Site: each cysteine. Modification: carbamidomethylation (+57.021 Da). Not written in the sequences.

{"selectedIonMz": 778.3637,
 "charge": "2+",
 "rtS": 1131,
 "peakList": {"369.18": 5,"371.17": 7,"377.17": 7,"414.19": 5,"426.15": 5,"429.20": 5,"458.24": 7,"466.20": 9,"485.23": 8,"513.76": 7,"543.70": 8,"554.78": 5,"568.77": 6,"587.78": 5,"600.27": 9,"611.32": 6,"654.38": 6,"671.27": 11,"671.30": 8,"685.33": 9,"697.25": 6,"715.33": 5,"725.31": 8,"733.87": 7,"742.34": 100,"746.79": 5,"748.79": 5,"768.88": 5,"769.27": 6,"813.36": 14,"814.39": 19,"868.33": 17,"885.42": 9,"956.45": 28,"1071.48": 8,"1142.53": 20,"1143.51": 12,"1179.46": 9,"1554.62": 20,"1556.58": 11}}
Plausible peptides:
  ADVQADAAAPMGGPER (confidence 99%)
Mods: none
Chemical formula: C63H102N20O24S
Bonds covered: 8 of 15
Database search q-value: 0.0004
From protein: GTPase Der (CHLRE_03g172250v5, A0A2K3DX45)
Taxon: Chlamydomonas reinhardtii
Stretches of unproven order: A1-D2, V3-Q4, P10-G12, G13-R16
Fragment ions:
mz,ion
458.24,y4
814.39,y8
885.42,y9
956.45,y10
1071.48,y11
1142.53,y12
685.33,y14 2+
414.19,b4
485.23,b5
600.27,b6
671.30,b7
742.34,b8
813.36,b9
725.31,b8-NH3

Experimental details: The sample is from Chlamydomonas reinhardtii. The sample: material: purified mitochondria; extract: immunoprecipitation eluate. Digested with trypsin. The instrument in this experiment was Q Exactive.